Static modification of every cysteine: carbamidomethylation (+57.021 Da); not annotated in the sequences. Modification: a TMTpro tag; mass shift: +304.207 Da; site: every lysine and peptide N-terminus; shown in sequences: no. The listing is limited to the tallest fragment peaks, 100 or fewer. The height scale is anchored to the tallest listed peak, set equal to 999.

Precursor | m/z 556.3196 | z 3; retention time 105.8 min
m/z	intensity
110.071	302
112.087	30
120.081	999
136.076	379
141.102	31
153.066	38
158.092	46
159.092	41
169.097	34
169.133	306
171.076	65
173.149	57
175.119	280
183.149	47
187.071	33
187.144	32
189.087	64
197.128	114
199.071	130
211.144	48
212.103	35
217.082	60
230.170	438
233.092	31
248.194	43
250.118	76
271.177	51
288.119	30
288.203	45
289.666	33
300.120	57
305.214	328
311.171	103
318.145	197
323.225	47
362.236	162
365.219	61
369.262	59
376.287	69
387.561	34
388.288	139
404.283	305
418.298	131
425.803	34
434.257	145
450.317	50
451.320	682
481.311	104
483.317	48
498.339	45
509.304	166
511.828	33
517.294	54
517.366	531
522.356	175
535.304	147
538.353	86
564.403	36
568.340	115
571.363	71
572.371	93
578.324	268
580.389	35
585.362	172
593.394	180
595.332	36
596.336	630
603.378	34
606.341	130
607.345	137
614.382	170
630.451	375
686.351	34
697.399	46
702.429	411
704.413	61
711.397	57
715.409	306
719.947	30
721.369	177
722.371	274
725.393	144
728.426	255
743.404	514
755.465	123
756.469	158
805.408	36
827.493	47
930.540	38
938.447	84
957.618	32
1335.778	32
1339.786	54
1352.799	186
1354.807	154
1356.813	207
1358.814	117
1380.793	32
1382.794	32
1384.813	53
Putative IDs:
1) GFSFPVNYK [0.99]
Formula: C68[13C]14H121N13[15N]4O19; Monoisotopic mass: 1665.9376 Da; Precursor mass error: -0.4 ppm; Intensity explained: 39%; Cleavages seen: 8 of 8
Identified fragments:
mz,ion
120.081,Imm-F
451.320,y1
596.336,b3
743.404,b4
136.076,Imm-Y
305.214,whole tag
715.409,a4
578.324,b3-H2O
728.426,y3
614.382,y2
509.304,b2
362.236,b1
725.393,b4-H2O
568.340,a3
481.311,a2
311.171,int PVN
711.397,y3-NH3
827.493,y4

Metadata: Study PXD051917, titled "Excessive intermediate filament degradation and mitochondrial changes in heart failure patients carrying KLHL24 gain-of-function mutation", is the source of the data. The sample analysed here came from Homo sapiens. Enzyme: trypsin. Fragmentation: HCD; instrument: Orbitrap Exploris 480.